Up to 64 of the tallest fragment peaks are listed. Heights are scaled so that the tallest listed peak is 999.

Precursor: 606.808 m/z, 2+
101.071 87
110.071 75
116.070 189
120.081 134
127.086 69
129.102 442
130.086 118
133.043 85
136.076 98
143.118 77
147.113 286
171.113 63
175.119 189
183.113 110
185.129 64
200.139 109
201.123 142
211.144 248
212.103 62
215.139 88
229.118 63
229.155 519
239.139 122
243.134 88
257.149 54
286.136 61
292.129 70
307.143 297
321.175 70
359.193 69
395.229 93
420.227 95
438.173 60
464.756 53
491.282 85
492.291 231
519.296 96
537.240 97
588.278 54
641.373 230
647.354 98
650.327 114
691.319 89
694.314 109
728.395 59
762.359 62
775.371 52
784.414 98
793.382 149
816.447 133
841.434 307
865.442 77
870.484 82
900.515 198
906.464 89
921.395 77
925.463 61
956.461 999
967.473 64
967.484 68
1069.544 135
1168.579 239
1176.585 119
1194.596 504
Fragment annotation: 956.46 = y_8, 229.16 = a_2, 129.10 = y_1-H2O, 841.43 = y_7, 307.14 = y_2, 147.11 = y_1, 116.07 = a_1, 793.38 = b_7, 201.12 = internal-ID-CO, 1069.54 = y_9, 239.14 = b_2-H2O, 130.09 = y_1-NH3, 694.31 = b_6, 647.35 = y_5, 784.41 = y_6, 519.30 = y_4, 420.23 = y_3, 906.46 = b_8, 101.07 = immonium Q, 133.04 = immonium C(cam), 110.07 = immonium H, 229.12 = internal-ID, 438.17 = internal-DGHQ, 257.15 = b_2, 775.37 = b_7-H2O
Top hit: [+42.0106]-TIDGHQVLC[+57.0215]K
Est. probability: 85%
Other contenders: n/a
Molecular formula: C51H85N15O17S; Monoisotopic mass: 1211.5969 Da; Intensity explained: 52%; Bond coverage: 9 of 9; Order not shown by the fragments: none

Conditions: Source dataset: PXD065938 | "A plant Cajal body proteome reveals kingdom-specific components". Origin (species): Nicotiana benthamiana. Sample details: material: leaf nuclear fractions and isolated Cajal bodies; extract: fluorescence-activated sorted nuclei and particles, crosslink reversed; method: label-free, Orbitrap Exploris 480, top20 HCD; pooled peak list. enzyme=trypsin. The peak lists were processed by MaxQuant, which moves fragments of known charge to their 1+ m/z.